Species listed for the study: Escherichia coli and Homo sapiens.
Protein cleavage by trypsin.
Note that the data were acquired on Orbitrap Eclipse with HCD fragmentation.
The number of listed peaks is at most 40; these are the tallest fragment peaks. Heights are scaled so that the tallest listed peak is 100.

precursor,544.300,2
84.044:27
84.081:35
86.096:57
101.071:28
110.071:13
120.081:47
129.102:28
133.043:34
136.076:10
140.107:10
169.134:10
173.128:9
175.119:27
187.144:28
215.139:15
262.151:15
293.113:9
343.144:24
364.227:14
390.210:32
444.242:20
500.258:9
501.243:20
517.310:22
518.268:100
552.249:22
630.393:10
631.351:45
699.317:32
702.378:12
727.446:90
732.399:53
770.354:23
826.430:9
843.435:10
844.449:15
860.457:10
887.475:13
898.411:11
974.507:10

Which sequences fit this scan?
LSC[+57.0215]PITALGR (prob. 0.99)

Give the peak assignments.
- 175.12: y1
- 517.31: y5
- 630.39: y6
- 727.45: y7
- 364.23: y7(2+)
- 887.48: y8
- 444.24: y8(2+)
- 974.51: y9
- 343.14: b3-H2O
- 173.13: a2
- 86.10: imm. L/I
- 133.04: imm. C(cam)
Likely interfering peptide: KYEMFAQTLQQSR, charge 3, m/z 543.94; its peaks: y2 262.15, y3 390.21, y4 518.27, b4 552.25, y5 631.35, b5 699.32, y6 732.40, b6 770.35, y7 860.46, b7 898.41